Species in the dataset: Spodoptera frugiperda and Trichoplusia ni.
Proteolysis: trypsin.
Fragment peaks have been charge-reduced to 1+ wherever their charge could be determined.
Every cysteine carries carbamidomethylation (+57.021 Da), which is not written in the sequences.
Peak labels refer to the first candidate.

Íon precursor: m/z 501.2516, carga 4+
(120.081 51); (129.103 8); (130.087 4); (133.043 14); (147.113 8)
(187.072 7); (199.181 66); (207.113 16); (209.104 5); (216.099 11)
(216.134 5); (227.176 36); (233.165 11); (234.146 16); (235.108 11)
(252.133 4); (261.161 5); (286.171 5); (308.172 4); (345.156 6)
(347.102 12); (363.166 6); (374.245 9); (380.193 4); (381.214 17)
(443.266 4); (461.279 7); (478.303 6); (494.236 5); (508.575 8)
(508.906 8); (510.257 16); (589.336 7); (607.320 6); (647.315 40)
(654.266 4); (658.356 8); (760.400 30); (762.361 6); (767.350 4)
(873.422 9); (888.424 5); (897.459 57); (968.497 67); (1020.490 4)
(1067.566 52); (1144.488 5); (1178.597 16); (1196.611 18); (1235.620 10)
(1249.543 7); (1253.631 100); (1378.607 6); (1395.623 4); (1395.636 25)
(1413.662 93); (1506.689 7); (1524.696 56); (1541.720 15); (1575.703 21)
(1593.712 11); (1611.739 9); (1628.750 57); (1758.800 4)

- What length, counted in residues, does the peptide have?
  The peptide has 17 residues.

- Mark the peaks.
  y11 at 1253.63; y12 at 1413.66; y8 at 968.50; a2 at 199.18; y7 at 897.46; y14 at 1628.75; y13-NH3 at 1524.70; y9 at 1067.57; Imm-F at 120.08; y5 at 647.32; b2 at 227.18; y6 at 760.40; y10 at 1196.61; y3 at 381.21; internal FS-CO at 207.11; y2 at 234.15; y10-H2O at 1178.60; y4 at 510.26; y13 at 1541.72; Imm-C(cam) at 133.04; internal CGE at 347.10; internal FS at 235.11; internal LF-CO at 233.17; internal SQ at 216.10; y11-H2O at 1235.62; b3 at 374.25; y14-NH3 at 1611.74; y1-H2O at 129.10; y1 at 147.11; internal GE at 187.07; b4 at 461.28; b5 at 589.34; y13-H2O++ at 762.36; internal FSQ at 363.17; internal FSQ-H2O at 345.16; internal AH at 209.10; internal LF at 261.16; y2-H2O at 216.13; internal IHE at 380.19; internal VAH at 308.17; b4-H2O at 443.27; y1-NH3 at 130.09; y15-NH3 at 1758.80

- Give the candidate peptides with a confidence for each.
  LLFSQCGEVAHIHEFSK
ID confidence: firm, 99%

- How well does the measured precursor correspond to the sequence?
  The error is -0.3 ppm relative to the theoretical m/z of 501.2517.

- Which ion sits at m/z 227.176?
  Identity of m/z 227.176: b2 - the first 2 residues (LL), charge 1+.

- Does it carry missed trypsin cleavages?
  None present.

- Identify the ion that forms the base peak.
  The peak at m/z 1253.631 comes from y11, that is, the last 11 residues (GEVAHIHEFSK), charge 1+.